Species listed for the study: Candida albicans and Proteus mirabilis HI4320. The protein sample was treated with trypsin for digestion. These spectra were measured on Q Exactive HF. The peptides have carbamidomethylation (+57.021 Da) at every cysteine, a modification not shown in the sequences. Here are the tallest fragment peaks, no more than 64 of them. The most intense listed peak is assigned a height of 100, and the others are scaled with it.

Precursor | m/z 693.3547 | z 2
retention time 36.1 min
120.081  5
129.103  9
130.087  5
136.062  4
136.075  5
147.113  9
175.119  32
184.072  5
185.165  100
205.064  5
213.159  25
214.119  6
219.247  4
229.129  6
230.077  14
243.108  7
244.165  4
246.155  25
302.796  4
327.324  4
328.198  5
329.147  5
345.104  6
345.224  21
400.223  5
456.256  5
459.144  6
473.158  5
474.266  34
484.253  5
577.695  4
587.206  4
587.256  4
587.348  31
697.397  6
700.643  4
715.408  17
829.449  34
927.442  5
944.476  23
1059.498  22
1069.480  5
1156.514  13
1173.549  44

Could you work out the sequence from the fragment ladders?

The precursor has m/z 693.3547 and charge 2+, which gives a neutral mass of 1384.695 Da.

We read the y series from the C-terminus, starting from water plus a proton (19.018):
y1 175.119: +156.101 = R
y2 246.155: +71.036 = A
y3 345.224: +99.069 = V
y4 474.266: +129.042 = E
y5 587.348: +113.082 = L/I
y6 715.408: +128.060 = Q
y7 829.449: +114.041 = N
y8 944.476: +115.027 = D
y9 1059.498: +115.022 = D
y10 1173.549: +114.051 = N
Taking the last y ion from MH+ leaves 212.15 = a gap, perhaps L/I + V

These singly charged ions give only part of the sequence: <gap 212.15>NDDNQLEVAR. L stands for leucine or isoleucine, which have the same mass.

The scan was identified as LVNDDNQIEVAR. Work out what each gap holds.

LV accounts for the 212.15 gap (calc. 212.152).
Whole peptide: calculated 1384.695 Da, measured 1384.695.

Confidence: 99%
Assignments:
y1	175.119
a2	185.165
b2	213.159
internal-VN	214.119
y2-NH3	229.129
internal-ND	230.077
internal-NQ	243.108
y2	246.155
y3-NH3	328.198
internal-VND	329.147
internal-NDD	345.104
y3	345.224
y4-H2O	456.256
internal-NDDN	459.144
internal-DDNQ	473.158
y4	474.266
y5	587.348
y6-H2O	697.397
y6	715.408
y7	829.449
y8-NH3	927.442
y8	944.476
y9	1059.498
y10-NH3	1156.514
y10	1173.549